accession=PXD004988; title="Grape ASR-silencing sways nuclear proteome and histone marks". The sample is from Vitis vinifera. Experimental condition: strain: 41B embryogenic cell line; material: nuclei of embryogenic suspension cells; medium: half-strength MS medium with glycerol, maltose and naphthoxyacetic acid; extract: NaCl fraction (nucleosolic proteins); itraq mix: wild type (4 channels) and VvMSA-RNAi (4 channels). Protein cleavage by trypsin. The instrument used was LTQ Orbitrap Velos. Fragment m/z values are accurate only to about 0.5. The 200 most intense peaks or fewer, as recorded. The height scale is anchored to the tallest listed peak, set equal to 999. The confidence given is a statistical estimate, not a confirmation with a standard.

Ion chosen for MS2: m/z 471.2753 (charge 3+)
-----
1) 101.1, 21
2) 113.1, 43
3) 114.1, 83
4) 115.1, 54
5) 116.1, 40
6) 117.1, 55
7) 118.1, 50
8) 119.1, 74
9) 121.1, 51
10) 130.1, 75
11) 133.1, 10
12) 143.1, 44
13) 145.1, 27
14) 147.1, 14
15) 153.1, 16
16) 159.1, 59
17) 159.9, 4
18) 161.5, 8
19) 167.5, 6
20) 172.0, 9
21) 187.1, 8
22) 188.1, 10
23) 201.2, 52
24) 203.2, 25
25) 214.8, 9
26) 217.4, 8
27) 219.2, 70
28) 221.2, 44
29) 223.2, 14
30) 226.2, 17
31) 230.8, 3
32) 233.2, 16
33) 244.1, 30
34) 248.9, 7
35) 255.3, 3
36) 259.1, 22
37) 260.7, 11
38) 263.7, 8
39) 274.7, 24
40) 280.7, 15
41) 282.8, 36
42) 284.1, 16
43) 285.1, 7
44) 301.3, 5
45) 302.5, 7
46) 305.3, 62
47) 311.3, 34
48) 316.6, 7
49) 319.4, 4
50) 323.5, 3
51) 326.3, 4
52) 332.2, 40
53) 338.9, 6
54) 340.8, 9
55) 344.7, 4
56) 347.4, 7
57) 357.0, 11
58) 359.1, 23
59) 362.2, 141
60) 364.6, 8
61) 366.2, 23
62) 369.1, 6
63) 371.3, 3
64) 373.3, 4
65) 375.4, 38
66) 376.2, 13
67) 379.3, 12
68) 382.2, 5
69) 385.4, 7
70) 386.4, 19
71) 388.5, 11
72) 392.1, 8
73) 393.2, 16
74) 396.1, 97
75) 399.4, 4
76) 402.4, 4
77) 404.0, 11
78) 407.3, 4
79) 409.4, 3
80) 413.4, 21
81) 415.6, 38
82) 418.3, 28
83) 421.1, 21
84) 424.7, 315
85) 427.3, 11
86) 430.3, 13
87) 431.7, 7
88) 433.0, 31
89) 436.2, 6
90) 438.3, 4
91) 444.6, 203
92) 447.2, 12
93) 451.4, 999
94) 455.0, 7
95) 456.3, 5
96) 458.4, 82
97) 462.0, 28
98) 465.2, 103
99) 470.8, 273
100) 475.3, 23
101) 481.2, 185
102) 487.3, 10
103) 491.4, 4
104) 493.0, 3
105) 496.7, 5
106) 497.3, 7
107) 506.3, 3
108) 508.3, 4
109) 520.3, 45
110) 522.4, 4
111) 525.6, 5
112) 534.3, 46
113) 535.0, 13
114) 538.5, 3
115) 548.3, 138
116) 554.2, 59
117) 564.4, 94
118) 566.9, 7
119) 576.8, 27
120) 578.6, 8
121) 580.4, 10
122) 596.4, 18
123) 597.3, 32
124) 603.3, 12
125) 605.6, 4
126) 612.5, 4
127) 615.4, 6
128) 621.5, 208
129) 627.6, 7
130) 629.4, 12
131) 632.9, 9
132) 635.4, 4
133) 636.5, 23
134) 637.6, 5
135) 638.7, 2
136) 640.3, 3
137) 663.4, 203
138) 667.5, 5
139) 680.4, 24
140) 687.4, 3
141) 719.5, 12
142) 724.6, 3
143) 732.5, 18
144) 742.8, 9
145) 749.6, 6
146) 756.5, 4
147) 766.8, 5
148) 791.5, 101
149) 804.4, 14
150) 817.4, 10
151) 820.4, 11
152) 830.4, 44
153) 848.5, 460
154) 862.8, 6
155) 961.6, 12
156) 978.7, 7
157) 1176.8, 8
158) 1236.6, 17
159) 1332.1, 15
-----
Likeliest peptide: [iTRAQ8plex]-GWDQGIK[iTRAQ8plex]
Confidence in the match: 0.99
Modified residues: an iTRAQ 8-plex tag on the N-terminus and an iTRAQ 8-plex tag on K7
Elemental formula: C50[13C]14H102N16[15N]2O17
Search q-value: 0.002
Precursor neutral mass: 1410.804 Da
Stretches of unproven order: none
Assigned peaks: y1 451.4; b5 848.5; b5^2 424.7; y3 621.5; b3 663.4; b6^2 481.2; b1 362.2; b2 548.3; b4 791.5; b4^2 396.1; y2 564.4; Imm-W 159.1; a2 520.3; b5-18 830.4; y4^2 375.4; y2^2 282.8; y3^2 311.3; y5^2 433.0